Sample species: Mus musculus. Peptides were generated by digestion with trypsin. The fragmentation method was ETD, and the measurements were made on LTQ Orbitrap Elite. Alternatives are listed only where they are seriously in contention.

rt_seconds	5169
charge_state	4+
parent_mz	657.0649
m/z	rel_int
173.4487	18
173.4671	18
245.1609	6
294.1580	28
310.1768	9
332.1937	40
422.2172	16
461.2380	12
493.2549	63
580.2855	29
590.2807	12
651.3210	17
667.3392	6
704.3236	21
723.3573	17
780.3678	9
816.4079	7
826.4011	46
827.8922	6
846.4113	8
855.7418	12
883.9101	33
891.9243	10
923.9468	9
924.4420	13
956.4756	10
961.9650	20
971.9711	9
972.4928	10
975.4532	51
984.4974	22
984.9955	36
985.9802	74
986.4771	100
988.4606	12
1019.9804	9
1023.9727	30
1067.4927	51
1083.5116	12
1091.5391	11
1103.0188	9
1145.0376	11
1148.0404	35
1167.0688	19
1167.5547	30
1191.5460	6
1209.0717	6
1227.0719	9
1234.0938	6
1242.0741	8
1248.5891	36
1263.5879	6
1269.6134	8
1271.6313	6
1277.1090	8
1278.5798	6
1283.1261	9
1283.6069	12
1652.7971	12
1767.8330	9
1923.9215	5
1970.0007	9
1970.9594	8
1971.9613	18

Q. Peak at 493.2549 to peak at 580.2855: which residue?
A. The peaks are 87.0306 apart, matching serine (S) with residue mass 87.0320.

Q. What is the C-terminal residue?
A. Lysine, i.e. K.

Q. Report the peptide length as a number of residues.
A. 22 residues long.

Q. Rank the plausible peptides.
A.
1. NLSEENRDKLDNC(+57.02)LQEASAQYK, almost certain, 99%

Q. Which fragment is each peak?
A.
| m/z | ion |
|---|---|
| 310.1768 | y2 |
| 667.3392 | y6 |
| 924.4420 | y8 |
| 294.1580 | z2 |
| 422.2172 | z3 |
| 493.2549 | z4 |
| 580.2855 | z5 |
| 651.3210 | z6 |
| 780.3678 | z7 |
| 826.4011 | z14++ |
| 883.9101 | z15++ |
| 961.9650 | z16++ |
| 1083.5116 | z18++ |
| 1148.0404 | z19++ |
| 1191.5460 | z20++ |
| 245.1609 | c2 |
| 332.1937 | c3 |
| 461.2380 | c4 |
| 590.2807 | c5 |
| 704.3236 | c6 |
| 975.4532 | c8 |
| 723.3573 | c12++ |
| 923.9468 | c15++ |
| 988.4606 | c16++ |
| 1023.9727 | c17++ |
| 1067.4927 | c18++ |
| 1103.0188 | c19++ |
| 1248.5891 | c21++ |
| 1652.7971 | z14+H |
| 1767.8330 | z15+H |
| 1923.9215 | z16+H |

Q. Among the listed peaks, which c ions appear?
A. c2, c3, c4, c5, c6, c8, c12, c15, c16, c17, c18, c19 and c21.

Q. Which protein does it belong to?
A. GH3 domain-containing protein (Ghdc, Q99J23), residues 451 to 472.

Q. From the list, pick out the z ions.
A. z2, z3, z4, z5, z6, z7, z14, z15, z16, z18, z19 and z20.

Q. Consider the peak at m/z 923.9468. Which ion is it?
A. Ion: c15++. m/z: 923.9468. Corresponds to the first 15 residues (NLSEENRDKLDNCLQ), charge 2+.